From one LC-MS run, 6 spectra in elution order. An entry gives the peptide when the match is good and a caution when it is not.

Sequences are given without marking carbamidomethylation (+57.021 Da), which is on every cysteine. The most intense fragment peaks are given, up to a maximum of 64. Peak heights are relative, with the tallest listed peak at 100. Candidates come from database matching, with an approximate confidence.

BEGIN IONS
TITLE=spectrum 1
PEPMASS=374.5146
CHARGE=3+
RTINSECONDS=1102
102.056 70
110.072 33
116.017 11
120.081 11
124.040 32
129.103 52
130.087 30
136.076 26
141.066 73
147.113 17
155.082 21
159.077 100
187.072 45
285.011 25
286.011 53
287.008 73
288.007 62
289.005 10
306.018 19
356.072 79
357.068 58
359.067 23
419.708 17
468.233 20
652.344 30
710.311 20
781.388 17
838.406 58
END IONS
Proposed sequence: GEPGEEGRYK
Confidence: 0.99
Other possibilities: n/a
Theoretical neutral mass: 1120.5149 Da
Precursor mass error: +6.3 ppm
Marked peaks:
ion	m/z
y1+	147.11
y5+	652.34
y6+	781.39
y7+	838.41
y7++	419.71
y8++	468.23
b2+	187.07
y1-H2O+	129.10
y1-NH3+	130.09
a2+	159.08
imm E	102.06
imm Y	136.08

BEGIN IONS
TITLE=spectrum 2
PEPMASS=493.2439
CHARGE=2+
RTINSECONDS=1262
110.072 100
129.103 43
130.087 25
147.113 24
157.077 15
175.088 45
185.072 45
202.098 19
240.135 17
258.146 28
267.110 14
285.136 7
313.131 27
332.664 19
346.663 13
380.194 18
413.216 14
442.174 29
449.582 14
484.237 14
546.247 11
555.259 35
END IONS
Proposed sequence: unidentified

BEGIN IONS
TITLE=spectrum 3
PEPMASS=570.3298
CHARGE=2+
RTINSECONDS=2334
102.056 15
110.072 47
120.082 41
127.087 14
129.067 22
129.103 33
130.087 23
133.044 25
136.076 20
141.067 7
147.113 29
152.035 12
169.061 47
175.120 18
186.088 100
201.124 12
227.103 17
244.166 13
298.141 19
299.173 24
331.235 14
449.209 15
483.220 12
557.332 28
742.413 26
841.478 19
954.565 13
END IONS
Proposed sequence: GQLVANPEALK
Confidence: 0.99
Other possibilities: n/a
Theoretical neutral mass: 1138.6346 Da
Precursor mass error: +9.1 ppm
Protein: Guanylate binding protein 1 (LOC100052081, A0A5F5PZ45)
Marked peaks:
ion	m/z
y1+	147.11
y3+	331.24
y5+	557.33
y7+	742.41
y8+	841.48
y9+	954.57
b2+	186.09
b3+	299.17
y1-H2O+	129.10
y1-NH3+	130.09
b2-NH3+	169.06
internal PE	227.10
internal PEA	298.14
imm E	102.06

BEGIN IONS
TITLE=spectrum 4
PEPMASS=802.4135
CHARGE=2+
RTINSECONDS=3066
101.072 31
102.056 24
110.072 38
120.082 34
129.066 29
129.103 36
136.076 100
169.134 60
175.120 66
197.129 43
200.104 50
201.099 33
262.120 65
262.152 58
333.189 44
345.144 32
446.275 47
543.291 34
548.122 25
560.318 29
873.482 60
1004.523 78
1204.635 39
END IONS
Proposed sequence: AAGAESIMAEQVALSR
Confidence: 0.90
Other possibilities: n/a
Theoretical neutral mass: 1602.8036 Da
Precursor mass error: +5.5 ppm
Protein: Glucose-6-phosphate 1-dehydrogenase (G6PD, F7DMG5)
Marked peaks:
ion	m/z
y1+	175.12
y2+	262.15
y4+	446.28
y8+	873.48
y9+	1004.52
y11+	1204.64
b3+	200.10
internal GAES	345.14
imm Q	101.07
imm E	102.06

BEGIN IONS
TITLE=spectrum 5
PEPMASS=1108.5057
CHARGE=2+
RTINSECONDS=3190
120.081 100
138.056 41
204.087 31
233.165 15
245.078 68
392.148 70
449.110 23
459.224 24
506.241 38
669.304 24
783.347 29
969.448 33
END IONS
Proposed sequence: EDFILQNEEESVNYCQAK
Confidence: 0.90
Other possibilities: n/a
Theoretical neutral mass: 2214.9739 Da
Precursor mass error: +10.3 ppm
Marked peaks:
ion	m/z
y4+	506.24
y5+	669.30
y6+	783.35
y8+	969.45
b2+	245.08
b3+	392.15
imm F	120.08

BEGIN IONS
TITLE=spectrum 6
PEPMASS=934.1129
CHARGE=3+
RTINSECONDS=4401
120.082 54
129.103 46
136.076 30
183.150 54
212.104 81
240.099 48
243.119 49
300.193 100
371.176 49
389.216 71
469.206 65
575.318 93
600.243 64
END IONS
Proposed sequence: (ac)-ASGPNMMAPICLVENNNEQLSVNQK
Confidence: 0.60
Other possibilities: n/a
Marked peaks:
ion	m/z
y3+	389.22
y5+	575.32
b5+	469.21
b6+	600.24
y1-H2O+	129.10
b3-H2O+	240.10
internal PN	212.10
internal LSV	300.19
internal PIC	371.18

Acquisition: The biological material was derived from Equus caballus. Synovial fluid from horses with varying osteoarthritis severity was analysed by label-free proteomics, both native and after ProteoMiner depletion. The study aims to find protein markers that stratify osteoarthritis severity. Conditions of this sample: material: synovial fluid; extract: ProteoMiner depleted. Protease: trypsin. Instrument of acquisition: Q Exactive.